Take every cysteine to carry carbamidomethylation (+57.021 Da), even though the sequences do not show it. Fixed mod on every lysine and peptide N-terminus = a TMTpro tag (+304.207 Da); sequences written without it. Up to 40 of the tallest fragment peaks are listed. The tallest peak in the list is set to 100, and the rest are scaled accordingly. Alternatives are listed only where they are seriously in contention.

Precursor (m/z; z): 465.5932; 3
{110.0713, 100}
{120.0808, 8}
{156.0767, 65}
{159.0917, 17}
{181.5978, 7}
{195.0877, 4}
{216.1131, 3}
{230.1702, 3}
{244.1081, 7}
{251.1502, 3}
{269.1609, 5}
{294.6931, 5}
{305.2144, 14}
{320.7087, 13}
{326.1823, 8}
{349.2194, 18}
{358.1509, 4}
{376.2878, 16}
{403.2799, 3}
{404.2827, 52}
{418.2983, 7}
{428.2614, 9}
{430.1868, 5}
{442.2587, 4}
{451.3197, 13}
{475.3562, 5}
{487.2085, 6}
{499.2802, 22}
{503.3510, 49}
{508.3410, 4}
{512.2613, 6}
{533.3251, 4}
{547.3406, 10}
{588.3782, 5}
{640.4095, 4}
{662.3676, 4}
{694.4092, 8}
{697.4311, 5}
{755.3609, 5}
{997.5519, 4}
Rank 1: VVHGWWGIH
Probability correct: 0.99
Theoretical neutral mass: 1393.7580 Da | Matched intensity: 77% | Cleavages seen: 8 of 8 | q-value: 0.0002 | Protein match: Starch-binding domain-containing protein 1 (Stbd1, Q8C7E7) | Stretches of unproven order: none
Ion assignments: 156.08: y1; 269.16: y2; 326.18: y3; 512.26: y4; 755.36: y6; 404.28: b1; 503.35: b2; 640.41: b3; 320.71: b3(2+); 697.43: b4; 349.22: b4(2+); 442.26: b5(2+); 251.15: y2-H2O; 376.29: a1; 475.36: a2; 195.09: internal HG; 216.11: internal GW-CO; 244.11: internal GW; 430.19: internal GWW; 487.21: internal GWWG; 110.07: H immonium; 159.09: W immonium; 305.21: intact tag

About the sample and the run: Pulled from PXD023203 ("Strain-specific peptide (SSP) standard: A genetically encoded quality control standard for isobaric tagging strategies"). The sample was prepared from Mus musculus. Conditions of this sample: material: liver; mixed channels: liver from 8 mouse strains (129S1/SvImJ, A/J, C57BL/6J, CAST/EiJ, NOD/ShiLtJ, NZO/HlLtJ, PWK/PhJ, WSB/EiJ). Digestion: trypsin. MS/MS on Orbitrap Eclipse, fragmentation by HCD.